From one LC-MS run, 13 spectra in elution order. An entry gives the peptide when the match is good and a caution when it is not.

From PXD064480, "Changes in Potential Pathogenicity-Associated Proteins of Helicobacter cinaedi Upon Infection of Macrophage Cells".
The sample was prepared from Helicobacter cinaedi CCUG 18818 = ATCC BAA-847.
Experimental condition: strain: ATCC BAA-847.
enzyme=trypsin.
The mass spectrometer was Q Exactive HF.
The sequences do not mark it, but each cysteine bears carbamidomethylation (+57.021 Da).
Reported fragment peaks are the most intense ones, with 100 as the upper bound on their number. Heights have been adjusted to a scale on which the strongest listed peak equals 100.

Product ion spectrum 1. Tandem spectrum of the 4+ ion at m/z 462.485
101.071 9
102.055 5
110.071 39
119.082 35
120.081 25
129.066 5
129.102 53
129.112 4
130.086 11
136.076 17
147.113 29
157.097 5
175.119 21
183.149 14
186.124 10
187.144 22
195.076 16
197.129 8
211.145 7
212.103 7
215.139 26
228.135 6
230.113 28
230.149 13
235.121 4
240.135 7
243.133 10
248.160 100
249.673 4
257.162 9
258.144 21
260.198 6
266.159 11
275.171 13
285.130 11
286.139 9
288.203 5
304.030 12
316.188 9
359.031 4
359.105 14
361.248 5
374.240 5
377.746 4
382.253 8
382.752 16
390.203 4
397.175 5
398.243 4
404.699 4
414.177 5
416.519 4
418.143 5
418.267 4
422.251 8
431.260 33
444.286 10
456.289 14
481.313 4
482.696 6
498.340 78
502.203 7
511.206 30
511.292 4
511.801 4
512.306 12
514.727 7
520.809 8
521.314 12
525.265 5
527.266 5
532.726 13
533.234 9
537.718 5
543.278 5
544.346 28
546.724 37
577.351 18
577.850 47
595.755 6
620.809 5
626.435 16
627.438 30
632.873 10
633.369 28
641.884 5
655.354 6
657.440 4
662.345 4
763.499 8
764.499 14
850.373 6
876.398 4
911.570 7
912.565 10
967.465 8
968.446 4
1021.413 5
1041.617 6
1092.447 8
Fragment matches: none made
Call: no peptide assigned

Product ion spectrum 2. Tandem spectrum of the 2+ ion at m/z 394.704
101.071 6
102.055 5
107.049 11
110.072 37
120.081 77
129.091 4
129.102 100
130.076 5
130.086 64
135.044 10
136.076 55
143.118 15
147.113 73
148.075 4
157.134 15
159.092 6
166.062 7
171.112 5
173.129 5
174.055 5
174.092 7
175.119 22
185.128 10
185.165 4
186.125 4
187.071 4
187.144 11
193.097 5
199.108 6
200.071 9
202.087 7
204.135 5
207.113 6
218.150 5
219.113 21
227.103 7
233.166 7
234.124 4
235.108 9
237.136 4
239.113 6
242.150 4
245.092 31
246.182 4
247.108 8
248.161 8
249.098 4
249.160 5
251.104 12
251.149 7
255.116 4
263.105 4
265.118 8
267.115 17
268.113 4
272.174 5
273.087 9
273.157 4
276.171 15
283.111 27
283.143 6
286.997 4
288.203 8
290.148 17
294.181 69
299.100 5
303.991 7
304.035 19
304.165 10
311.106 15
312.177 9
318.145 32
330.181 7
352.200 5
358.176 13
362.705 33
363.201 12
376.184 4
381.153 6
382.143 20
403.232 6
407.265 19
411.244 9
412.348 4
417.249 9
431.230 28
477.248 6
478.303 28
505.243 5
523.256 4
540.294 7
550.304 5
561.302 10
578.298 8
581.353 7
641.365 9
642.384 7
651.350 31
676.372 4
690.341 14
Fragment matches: none made
Call: no confident match

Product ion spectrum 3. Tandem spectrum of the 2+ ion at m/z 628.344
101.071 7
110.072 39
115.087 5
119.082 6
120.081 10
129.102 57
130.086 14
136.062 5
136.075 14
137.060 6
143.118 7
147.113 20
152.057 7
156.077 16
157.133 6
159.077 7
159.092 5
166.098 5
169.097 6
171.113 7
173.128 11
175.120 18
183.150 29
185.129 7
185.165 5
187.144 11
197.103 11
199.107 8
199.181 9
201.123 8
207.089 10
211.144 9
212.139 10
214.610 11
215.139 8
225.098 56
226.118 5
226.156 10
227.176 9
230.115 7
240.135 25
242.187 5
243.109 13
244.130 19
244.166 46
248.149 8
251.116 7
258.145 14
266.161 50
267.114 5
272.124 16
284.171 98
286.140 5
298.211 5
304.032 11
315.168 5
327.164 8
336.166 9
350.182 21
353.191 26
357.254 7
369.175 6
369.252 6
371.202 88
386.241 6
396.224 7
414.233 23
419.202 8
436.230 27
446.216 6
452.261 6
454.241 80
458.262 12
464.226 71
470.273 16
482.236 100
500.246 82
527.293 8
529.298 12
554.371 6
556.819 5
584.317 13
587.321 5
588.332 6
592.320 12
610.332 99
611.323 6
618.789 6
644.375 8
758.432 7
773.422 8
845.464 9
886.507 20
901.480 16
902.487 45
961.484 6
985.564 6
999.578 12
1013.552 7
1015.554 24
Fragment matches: none made
Call: unassigned

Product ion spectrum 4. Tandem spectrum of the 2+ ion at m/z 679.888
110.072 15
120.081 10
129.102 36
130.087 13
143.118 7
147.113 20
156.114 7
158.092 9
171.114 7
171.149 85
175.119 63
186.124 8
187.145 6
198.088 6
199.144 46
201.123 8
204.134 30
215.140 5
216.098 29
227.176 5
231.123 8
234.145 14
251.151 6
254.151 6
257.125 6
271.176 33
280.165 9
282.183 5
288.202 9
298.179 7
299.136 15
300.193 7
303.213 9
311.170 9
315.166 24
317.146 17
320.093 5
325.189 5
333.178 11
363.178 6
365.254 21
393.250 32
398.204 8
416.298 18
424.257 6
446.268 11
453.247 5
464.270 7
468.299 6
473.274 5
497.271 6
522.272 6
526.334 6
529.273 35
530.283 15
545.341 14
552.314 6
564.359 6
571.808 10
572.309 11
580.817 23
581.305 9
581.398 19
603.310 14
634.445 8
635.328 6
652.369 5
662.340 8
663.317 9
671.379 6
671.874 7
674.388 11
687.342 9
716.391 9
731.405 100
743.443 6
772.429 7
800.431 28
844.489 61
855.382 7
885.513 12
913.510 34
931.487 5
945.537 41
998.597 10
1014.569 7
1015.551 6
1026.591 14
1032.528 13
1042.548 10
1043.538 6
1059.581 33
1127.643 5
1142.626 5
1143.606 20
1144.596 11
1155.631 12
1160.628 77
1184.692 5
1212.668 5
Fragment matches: y1 +K 147.113; y2 +G 204.134; y3 +E 333.178; b9 1026.591; b10 +E 1155.631; b11 +G 1212.668; y1-H2O 129.102; y1-NH3 130.087; y2-H2O 186.124; y3-H2O 315.166; a9 998.597; a10 1127.643; precursor-NH3++ 671.379
Call: VSRLISEIQEGK
Estimated probability: 0.35
Could also be: other (confidence 0.65)

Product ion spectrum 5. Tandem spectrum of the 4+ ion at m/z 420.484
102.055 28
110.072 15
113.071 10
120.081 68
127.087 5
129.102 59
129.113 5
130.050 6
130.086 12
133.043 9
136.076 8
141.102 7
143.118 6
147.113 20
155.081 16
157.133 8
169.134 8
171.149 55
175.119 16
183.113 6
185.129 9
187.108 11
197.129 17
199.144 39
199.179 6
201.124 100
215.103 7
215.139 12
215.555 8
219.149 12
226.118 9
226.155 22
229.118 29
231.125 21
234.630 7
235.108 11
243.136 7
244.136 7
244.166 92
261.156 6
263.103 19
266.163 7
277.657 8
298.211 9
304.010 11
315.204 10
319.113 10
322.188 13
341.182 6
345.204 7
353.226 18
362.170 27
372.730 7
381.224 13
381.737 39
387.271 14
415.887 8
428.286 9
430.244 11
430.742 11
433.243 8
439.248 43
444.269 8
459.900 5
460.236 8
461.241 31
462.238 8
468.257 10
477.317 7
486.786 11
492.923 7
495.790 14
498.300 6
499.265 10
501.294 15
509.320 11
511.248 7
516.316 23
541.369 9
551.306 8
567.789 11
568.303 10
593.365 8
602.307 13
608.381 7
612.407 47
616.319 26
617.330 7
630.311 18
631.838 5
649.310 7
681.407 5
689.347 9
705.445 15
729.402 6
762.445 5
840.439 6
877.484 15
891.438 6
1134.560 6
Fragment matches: none made
Call: none found

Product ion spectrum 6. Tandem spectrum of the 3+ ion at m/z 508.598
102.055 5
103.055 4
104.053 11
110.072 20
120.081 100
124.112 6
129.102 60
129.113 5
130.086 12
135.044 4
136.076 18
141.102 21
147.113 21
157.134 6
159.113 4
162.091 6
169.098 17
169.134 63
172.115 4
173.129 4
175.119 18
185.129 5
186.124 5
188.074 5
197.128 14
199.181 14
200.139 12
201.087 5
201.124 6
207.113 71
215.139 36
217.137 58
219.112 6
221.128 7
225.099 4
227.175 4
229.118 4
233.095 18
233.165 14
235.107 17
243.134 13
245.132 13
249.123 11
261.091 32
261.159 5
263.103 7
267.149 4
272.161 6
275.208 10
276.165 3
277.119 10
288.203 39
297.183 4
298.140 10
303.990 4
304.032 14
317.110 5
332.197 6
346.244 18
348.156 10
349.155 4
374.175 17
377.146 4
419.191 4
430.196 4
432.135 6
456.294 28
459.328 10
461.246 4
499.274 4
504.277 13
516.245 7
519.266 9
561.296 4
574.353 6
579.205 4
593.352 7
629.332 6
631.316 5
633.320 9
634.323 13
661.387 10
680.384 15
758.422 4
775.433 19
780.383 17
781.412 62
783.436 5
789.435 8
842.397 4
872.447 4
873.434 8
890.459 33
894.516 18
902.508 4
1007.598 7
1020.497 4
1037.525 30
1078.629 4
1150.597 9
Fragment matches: none made
Call: no reliable match

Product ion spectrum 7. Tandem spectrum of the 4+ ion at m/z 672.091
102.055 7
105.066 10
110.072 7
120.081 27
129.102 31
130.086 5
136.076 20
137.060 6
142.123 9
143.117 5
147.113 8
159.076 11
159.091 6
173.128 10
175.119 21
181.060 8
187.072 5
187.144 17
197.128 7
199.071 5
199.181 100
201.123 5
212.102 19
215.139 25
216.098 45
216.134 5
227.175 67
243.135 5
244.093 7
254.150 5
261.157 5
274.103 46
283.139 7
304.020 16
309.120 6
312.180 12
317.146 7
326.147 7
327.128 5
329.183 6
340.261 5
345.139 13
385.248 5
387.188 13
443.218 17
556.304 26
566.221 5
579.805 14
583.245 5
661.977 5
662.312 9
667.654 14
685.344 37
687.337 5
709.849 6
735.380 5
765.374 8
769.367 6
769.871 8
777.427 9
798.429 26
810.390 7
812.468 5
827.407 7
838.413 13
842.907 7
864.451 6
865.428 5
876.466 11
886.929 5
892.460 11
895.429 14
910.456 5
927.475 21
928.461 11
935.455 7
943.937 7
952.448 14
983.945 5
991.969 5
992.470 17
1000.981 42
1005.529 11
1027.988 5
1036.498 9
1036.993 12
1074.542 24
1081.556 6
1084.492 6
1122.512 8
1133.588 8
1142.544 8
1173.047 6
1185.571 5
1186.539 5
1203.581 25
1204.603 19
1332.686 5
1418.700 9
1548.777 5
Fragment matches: y1 +R 175.119; y2 +H 312.180; y3 +M 443.218; y4 +L 556.304; y5 +E 685.344; y6 +I 798.429; y7 +E 927.475; y8 +F 1074.542; y9 +E 1203.581; y11 +SK 1418.700; y11++ 709.849; y14++ +GAE 838.413; y15++ +N 895.429; y16++ +N 952.448; y17++ +P 1000.981; y17+++ 667.654; y18++ +A 1036.498; y20++ +GD 1122.512; y21++ +T 1173.047; b2 +LL 227.175; b3 +I 340.261; y7-NH3 910.456; y9-H2O 1185.571; y9-NH3 1186.539; y12-H2O++ 765.374; y15-NH3++ 886.929; y16-NH3++ 943.937; y17-H2O++ 991.969; y17-NH3++ 992.470; y18-NH3++ 1027.988; b18-NH3++ 935.455; a2 199.181; int(TG) 159.076; int(DA) 187.072; int(IT-CO) 187.144; int(IT-H2O) 197.128; int(PN) 212.102; int(IT) 215.139; int(SK) 216.134; int(EI) 243.135; int(GDA) 244.093; int(TGD) 274.103; int(APN) 283.139; int(PNN) 326.147; int(TGDA) 345.139; int(ITGD) 387.188; int(PNNGAE) 583.245; imm(E) 102.055; imm(H) 110.072; imm(F) 120.081; y18++ 13C 1036.993
Call: LLITGDAPNNGAESKEFEIELMHR as its M+1 isotope
Estimated probability: 0.90
Mods: none
Calculated mass: 2683.3276 Da
Explained intensity: 66%

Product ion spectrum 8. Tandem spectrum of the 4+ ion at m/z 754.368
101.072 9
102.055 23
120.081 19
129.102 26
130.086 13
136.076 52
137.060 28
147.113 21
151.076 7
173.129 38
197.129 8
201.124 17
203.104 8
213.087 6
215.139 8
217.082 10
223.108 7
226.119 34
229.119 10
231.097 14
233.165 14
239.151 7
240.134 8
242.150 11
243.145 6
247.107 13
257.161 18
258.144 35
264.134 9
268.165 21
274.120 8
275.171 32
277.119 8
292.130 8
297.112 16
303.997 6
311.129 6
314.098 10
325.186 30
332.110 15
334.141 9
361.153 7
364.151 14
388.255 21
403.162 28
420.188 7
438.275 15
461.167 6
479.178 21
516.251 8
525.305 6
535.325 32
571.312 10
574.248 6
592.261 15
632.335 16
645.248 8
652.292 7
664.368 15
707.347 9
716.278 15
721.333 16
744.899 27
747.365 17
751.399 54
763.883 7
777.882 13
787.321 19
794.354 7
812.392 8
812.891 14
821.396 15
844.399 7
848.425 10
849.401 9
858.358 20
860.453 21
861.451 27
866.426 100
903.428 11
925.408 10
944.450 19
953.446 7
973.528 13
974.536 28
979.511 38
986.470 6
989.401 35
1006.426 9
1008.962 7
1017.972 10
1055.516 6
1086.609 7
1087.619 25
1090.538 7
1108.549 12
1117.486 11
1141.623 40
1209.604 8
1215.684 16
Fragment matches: none made
Call: no confident match

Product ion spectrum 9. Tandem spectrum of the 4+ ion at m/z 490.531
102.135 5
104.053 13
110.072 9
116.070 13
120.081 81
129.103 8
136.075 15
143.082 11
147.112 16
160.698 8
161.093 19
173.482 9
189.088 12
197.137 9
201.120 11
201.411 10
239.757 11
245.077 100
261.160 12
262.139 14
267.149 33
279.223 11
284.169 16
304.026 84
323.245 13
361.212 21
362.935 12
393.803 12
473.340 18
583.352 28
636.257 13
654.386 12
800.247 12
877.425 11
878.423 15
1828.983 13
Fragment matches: y1 +K 147.112; y2 +H 284.169; y5 +LVS 583.352; y6 +A 654.386; b2 +ST 189.088; y1-H2O 129.103; y2-NH3 267.149; a2 161.093; imm(H) 110.072
Call: STLLNHLLGENLALVSHK
Estimated probability: 0.90
Mods: none
Calculated mass: 1958.0949 Da
Explained intensity: 22%
From protein: GTPase Era (era, A0ABN0BAB1)
Protein's organism: Helicobacter cinaedi

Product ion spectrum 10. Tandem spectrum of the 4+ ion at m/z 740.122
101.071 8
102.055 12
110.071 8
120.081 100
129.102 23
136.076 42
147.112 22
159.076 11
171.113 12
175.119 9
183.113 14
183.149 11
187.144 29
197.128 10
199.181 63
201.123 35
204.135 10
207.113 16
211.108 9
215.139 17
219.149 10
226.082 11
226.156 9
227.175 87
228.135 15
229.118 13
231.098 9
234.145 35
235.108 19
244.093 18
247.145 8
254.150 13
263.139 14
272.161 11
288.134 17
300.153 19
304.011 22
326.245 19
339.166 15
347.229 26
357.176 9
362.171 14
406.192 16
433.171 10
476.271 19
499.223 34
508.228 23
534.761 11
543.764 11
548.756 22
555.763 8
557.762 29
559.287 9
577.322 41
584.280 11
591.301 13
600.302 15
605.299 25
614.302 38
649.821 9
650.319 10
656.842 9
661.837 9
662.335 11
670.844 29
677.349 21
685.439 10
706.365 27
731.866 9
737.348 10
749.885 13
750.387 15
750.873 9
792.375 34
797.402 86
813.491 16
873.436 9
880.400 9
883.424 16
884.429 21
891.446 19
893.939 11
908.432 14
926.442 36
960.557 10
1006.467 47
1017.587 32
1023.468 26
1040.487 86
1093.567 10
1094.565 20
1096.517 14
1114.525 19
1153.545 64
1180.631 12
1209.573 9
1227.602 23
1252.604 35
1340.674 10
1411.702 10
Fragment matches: none made
Call: unknown
Several fragments fit a peptide of similar m/z: LLVFDVDGTLSDGK (2+), giving y1 147.112; y2 204.135; b2 227.175; b3 326.245; y4 406.192; y7 677.349; y8 792.375; y9 891.446; y10 1006.467; y11 1153.545; y12 1252.604

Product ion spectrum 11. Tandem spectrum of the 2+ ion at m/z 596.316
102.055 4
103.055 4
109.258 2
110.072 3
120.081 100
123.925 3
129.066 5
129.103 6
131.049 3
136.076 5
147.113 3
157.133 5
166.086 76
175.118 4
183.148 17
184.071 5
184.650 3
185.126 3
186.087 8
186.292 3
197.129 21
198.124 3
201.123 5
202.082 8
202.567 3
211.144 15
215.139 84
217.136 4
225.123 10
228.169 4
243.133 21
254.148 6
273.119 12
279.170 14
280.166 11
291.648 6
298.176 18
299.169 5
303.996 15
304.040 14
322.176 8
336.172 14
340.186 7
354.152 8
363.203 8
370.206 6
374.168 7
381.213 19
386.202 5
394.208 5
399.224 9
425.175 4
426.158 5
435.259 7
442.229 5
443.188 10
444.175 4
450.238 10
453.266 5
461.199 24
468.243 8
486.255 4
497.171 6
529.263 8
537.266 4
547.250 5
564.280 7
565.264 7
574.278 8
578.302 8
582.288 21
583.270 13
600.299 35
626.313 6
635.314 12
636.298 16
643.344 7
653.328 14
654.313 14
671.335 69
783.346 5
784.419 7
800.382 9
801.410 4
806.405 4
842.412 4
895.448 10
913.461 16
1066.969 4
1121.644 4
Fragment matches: y1 +F 166.086; y2 +I 279.170; b2 +EI 243.133; b3 +P 340.186; b4 +L 453.266; b9 913.461; b2-H2O 225.123; b3-H2O 322.176; b4-H2O 435.259; b9-H2O 895.448; a1 102.055; a2 215.139; int(SNA) 273.119; int(PLS-H2O) 280.166; int(PLS) 298.176; int(NAI) 299.169; int(TSNA) 374.168; int(SNAI) 386.202; int(PLST) 399.224; int(PLSTS) 486.255; int(PLSTSN) 600.299; imm(F) 120.081
Call: EIPLSTSNAIF
Estimated probability: 0.85
Could also be: other (confidence 0.15)
Mods: none
Calculated mass: 1190.6183 Da
Explained intensity: 44%

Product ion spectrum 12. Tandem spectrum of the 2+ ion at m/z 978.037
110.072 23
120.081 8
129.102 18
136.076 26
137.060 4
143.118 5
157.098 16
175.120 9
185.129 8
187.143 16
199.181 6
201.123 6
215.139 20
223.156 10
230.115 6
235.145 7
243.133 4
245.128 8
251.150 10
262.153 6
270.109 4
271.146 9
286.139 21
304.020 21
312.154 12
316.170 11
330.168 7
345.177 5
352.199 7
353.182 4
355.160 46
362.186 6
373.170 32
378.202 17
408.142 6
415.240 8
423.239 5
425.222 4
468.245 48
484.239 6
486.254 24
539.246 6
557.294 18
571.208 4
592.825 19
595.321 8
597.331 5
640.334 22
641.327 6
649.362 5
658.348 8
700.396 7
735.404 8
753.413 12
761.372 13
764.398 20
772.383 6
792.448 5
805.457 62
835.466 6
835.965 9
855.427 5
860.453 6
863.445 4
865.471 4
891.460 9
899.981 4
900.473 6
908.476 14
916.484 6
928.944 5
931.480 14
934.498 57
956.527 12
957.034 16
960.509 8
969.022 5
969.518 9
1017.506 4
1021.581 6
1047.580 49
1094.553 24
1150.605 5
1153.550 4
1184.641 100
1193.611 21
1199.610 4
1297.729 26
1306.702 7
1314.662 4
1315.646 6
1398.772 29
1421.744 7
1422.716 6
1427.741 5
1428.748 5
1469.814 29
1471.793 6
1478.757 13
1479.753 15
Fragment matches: y6 772.383; y11 1314.662; y12 +I 1427.741; b2 +LA 185.129; b3 +M 316.170; b4 +V 415.240; y1-H2O 129.102; y2-NH3 201.123; precursor-H2O++ 969.022; precursor-NH3++ 969.518; imm(Y) 136.076; y12 13C 1428.748
Call: LAMVLIDNTLVYYDIAK
Estimated probability: 0.55
Could also be: other (confidence 0.45)

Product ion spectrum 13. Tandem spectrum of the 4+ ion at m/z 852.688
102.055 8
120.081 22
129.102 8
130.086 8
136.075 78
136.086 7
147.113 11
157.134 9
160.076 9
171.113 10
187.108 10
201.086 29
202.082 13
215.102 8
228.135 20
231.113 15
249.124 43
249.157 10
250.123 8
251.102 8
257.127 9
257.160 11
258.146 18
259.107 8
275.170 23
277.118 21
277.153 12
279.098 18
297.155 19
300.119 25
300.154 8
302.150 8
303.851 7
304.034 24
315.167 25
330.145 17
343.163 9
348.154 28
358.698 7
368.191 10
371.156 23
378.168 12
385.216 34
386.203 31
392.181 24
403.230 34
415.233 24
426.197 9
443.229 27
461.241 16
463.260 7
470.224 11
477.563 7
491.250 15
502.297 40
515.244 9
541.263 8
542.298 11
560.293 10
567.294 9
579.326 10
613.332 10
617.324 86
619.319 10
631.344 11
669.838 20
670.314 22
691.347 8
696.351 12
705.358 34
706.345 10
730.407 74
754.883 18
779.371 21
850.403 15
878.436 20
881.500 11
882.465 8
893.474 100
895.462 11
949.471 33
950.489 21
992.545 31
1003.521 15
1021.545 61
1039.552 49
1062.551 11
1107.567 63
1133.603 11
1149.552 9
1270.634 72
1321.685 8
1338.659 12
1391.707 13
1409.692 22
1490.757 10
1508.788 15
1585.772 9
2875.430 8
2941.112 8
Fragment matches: none made
Call: unknown